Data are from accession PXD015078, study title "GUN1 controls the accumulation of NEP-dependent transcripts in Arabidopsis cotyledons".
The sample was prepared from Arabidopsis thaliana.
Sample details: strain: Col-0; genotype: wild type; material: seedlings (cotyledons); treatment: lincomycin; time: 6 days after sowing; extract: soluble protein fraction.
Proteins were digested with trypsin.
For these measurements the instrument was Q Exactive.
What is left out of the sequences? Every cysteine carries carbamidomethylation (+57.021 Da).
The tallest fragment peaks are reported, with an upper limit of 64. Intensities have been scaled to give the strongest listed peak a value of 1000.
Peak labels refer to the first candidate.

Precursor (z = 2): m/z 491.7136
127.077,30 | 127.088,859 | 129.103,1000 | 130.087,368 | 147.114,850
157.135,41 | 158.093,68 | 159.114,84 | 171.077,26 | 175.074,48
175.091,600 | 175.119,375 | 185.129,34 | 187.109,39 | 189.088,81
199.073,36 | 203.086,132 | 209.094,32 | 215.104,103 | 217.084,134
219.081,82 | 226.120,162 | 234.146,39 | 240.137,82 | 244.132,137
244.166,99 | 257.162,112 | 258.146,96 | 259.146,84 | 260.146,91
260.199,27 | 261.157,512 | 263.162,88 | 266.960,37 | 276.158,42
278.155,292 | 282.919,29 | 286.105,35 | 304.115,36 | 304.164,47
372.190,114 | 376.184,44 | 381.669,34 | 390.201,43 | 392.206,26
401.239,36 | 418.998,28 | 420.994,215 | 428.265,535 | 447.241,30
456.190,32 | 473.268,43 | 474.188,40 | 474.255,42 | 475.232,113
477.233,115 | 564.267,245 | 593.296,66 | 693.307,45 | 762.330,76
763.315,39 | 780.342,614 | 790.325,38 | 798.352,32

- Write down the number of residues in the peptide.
  Its length is 9 residues.

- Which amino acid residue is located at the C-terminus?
  K (lysine).

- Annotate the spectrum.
  147.11: y(1)+ +K, 261.16: y(2)+ +N, 390.20: y(3)+ +E, 477.23: y(4)+ +S, 564.27: y(5)+ +S, 693.31: y(6)+ +E, 780.34: y(7)+ +S, 456.19: y(8)++ +M, 203.09: b(2)+ +AM, 129.10: y(1)-H2O+, 130.09: y(1)-NH3+, 244.13: y(2)-NH3+, 372.19: y(3)-H2O+, 762.33: y(7)-H2O+, 763.32: y(7)-NH3+, 381.67: y(7)-H2O++, 175.09: a(2)+, 175.07: internal SS, 189.09: internal SE-CO, 199.07: internal SE-H2O, 217.08: internal SE, 219.08: internal MS, 286.11: internal SES-H2O, 304.12: internal SES

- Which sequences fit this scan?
  AMSESSENK
Probability correct: 99%

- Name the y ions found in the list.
  y1, y2, y3, y4, y5, y6, y7 and y8.